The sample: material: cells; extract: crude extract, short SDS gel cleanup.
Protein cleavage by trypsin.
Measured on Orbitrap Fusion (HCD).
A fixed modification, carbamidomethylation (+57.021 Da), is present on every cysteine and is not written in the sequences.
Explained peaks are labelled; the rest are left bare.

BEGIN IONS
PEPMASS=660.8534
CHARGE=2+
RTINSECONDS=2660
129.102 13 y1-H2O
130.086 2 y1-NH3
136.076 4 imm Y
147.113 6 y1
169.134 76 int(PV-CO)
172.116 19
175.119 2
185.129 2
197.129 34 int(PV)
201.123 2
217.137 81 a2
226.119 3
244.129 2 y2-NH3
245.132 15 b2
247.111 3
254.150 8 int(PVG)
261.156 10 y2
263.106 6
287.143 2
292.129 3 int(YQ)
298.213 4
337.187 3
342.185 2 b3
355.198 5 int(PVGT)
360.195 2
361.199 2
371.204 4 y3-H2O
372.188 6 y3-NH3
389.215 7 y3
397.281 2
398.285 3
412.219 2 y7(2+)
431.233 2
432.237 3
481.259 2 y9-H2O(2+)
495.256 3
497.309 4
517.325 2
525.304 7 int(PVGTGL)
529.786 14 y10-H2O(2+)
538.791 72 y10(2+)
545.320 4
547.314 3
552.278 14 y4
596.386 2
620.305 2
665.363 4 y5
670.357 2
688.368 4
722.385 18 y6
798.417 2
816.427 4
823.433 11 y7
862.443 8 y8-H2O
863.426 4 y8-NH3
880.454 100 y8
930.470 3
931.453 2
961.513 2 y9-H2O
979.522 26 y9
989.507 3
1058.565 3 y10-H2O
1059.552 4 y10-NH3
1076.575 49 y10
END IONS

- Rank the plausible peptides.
  * MIPVGTGLYQNK - almost certain, 99%

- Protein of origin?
  DNA-directed RNA polymerase subunit beta' (rpoC, A0AA86AKX5, Sulfurospirillum multivorans), residues 1486 to 1497.